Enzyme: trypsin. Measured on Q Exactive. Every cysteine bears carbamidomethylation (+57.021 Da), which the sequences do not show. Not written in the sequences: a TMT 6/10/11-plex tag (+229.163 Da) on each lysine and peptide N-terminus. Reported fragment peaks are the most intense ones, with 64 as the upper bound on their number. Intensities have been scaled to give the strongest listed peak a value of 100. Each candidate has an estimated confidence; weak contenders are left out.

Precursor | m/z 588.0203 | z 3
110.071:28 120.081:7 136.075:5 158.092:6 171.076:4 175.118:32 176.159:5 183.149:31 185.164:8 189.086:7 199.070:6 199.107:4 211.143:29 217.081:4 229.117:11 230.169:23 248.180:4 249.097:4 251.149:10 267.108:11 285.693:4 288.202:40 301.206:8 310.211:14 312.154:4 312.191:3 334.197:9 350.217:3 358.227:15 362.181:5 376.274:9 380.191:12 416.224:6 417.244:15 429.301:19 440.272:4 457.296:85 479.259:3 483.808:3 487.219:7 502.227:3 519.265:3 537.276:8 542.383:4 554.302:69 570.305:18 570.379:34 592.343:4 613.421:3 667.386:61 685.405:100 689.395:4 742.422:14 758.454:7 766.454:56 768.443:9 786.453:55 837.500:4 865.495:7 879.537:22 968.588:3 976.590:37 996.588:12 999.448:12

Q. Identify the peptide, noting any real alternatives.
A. {"AGVIDTPLVIHQ[Deamidated]LR": "firm"}

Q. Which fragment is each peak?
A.
685.405	b5
457.296	b3
554.302	y4
667.386	y5
766.454	y6
786.453	b6
288.202	y2
976.590	y8
570.379	b4
175.118	y1
183.149	int(PL-CO)
211.143	int(PL)
110.071	imm(H)
230.169	intact tag
879.537	y7
429.301	a3
417.244	y3
358.227	b2
310.211	int(PLV)
380.191	int(IHQ[Deamidated])
996.588	b8
229.117	int(ID)
267.108	int(HQ[Deamidated])
251.149	int(IH)
334.197	y5^2+
768.443	b6-H2O
301.206	b1
537.276	y4-NH3
758.454	a6
865.495	b7-H2O
189.086	int(DT-CO)
158.092	y1-NH3
199.070	int(DT-H2O)
199.107	int(TP)
217.081	int(DT)
689.395	int(PLVIHQ[Deamidated])
542.383	a4
440.272	y7^2+
479.259	int(VIHQ[Deamidated])
968.588	a8
350.217	int(VIH)
312.191	int(TPL)

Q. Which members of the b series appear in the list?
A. b1, b2, b3, b4, b5, b6 and b8.

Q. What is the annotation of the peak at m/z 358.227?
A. You are looking at b2 at m/z 358.227, which corresponds to the first 2 residues (AG), charge 1+.